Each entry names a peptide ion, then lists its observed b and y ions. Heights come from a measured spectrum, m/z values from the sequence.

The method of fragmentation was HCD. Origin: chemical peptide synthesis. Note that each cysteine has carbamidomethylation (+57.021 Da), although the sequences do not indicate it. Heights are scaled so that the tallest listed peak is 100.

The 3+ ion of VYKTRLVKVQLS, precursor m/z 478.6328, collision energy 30
106.050	11 = y1
219.134	9 = y2
263.139	11 = b2
324.695	2 = b5^2+
347.193	3 = y3
381.237	3 = b6^2+
430.771	3 = b7^2+
492.282	1 = b4
494.819	6 = b8^2+
522.332	14 = y9^2+
544.353	3 = b9^2+
586.380	100 = y10^2+
608.382	11 = b10^2+
664.924	4 = b11^2+
667.911	68 = y11^2+
761.467	6 = b6
860.535	3 = b7
988.630	5 = b8

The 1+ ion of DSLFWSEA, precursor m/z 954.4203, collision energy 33
203.066	13 = b2
219.098	8 = y2
306.130	10 = y3
316.150	100 = b3
463.219	34 = b4
492.209	11 = y4
649.298	19 = b5
736.330	6 = b6

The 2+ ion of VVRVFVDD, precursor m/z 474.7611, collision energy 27
134.045	36 = y1
199.144	9 = b2
249.072	82 = y2
301.195	6 = b5^2+
348.140	8 = y3
350.729	5 = b6^2+
355.245	8 = b3
408.242	19 = b7^2+
454.314	10 = b4
601.382	55 = b5
700.450	100 = b6
750.378	20 = y6
815.477	45 = b7
849.446	8 = y7

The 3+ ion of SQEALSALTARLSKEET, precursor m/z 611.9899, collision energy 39
120.066	15 = y1
216.098	100 = b2
249.108	2 = y2
345.140	25 = b3
416.178	6 = b4
467.254	1 = y8^2+
506.246	6 = y4
517.777	3 = y9^2+
574.320	5 = y10^2+
593.278	3 = y5
609.838	5 = y11^2+
653.354	12 = y12^2+
709.896	6 = y13^2+
745.415	3 = y14^2+
862.463	6 = y7
933.500	20 = y8
1034.548	40 = y9
1147.632	27 = y10
1218.669	20 = y11
1305.701	39 = y12
1418.785	4 = y13

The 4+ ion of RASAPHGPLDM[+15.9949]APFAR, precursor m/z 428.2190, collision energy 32
158.092	2 = b3^2+
175.119	11 = y1
245.642	17 = y4^2+
246.156	5 = y2
310.667	8 = b6^2+
315.178	2 = b3
339.178	21 = b7^2+
386.215	10 = b4
387.704	10 = b8^2+
393.224	18 = y3
444.246	23 = b9^2+
483.267	4 = b5
490.277	75 = y4
501.759	100 = b10^2+
561.314	8 = y5
575.277	16 = b11^2+
610.796	1 = b12^2+
620.326	16 = b6
677.348	7 = b7

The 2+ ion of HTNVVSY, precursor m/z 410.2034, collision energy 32
182.081	100 = y1
239.114	7 = b2
269.113	41 = y2
353.157	39 = b3
452.225	33 = b4
551.294	12 = b5
638.326	4 = b6

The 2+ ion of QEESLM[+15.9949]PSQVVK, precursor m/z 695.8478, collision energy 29
147.113	17 = y1
246.181	9 = y2
258.108	13 = b2
345.250	5 = y3
387.151	9 = b3
402.718	2 = y7^2+
473.308	2 = y4
587.267	2 = b5
657.393	100 = y6
734.303	2 = b6
804.428	30 = y7
917.512	8 = y8
1004.544	12 = y9
1133.587	15 = y10

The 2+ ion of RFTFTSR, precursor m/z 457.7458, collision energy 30
175.119	94 = y1
262.151	10 = y2
304.177	9 = b2
327.174	3 = b5^2+
363.199	9 = y3
405.224	15 = b3
510.267	19 = y4
552.293	38 = b4
611.315	58 = y5
653.341	42 = b5
740.373	46 = b6
758.383	100 = y6

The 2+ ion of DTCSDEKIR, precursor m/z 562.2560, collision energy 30
175.119	19 = y1
217.082	23 = b2
288.203	10 = y2
374.203	3 = y6^2+
377.113	7 = b3
416.298	14 = y3
454.219	100 = y7^2+
464.145	2 = b4
504.743	65 = y8^2+
545.341	22 = y4
579.172	3 = b5
660.367	27 = y5
708.214	2 = b6
747.400	73 = y6
836.309	1 = b7
907.430	59 = y7
949.393	3 = b8

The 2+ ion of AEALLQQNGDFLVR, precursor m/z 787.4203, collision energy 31
175.119	18 = y1
201.087	40 = b2
272.124	100 = b3
274.187	10 = y2
385.208	49 = b4
387.271	9 = y3
498.292	14 = b5
534.340	23 = y4
538.778	4 = y9^2+
595.320	5 = y10^2+
626.351	4 = b6
649.367	5 = y5
651.862	2 = y11^2+
687.380	1 = y12^2+
706.388	21 = y6
754.409	3 = b7
820.431	41 = y7
948.490	57 = y8
1076.548	78 = y9
1189.632	48 = y10
1302.716	6 = y11
1373.754	4 = y12

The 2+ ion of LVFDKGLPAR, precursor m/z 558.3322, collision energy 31
175.119	11 = y1
213.160	44 = b2
246.156	3 = y2
321.208	17 = y6^2+
343.209	24 = y3
360.228	3 = b3
378.722	14 = y7^2+
452.256	100 = y8^2+
456.293	7 = y4
475.255	6 = b4
501.790	29 = y9^2+
513.314	79 = y5
641.409	44 = y6
660.372	4 = b6
756.436	38 = y7
773.456	4 = b7
903.505	80 = y8
1002.573	4 = y9

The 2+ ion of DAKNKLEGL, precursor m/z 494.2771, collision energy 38
132.102	100 = y1
187.071	43 = b2
189.123	97 = y2
315.166	14 = b3
318.166	11 = y3
335.698	11 = b6^2+
400.219	11 = b7^2+
401.245	47 = y7^2+
428.730	6 = b8^2+
429.209	40 = b4
431.250	7 = y4
436.764	27 = y8^2+
557.304	21 = b5
559.345	30 = y5
670.388	32 = b6
673.388	74 = y6
799.431	13 = b7
801.483	35 = y7
856.452	4 = b8